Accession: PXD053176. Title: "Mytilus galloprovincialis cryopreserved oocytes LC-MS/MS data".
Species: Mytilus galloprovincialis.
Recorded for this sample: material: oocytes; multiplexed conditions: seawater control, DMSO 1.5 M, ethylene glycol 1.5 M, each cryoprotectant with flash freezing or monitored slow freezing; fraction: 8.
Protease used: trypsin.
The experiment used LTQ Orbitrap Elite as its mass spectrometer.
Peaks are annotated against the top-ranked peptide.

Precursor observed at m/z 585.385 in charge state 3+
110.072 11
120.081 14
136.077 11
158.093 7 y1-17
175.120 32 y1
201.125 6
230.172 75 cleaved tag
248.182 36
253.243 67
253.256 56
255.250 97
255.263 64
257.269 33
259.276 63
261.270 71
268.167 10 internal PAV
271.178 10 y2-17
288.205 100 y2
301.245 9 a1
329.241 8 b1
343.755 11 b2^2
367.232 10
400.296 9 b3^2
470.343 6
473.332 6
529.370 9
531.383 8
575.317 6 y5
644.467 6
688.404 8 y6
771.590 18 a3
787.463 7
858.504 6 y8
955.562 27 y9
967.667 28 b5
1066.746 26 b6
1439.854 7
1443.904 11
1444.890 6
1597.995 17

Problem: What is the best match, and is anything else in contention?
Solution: [+229.1629]-VK[+229.1629]LPAVLTADLR
ID confidence: very high, 99%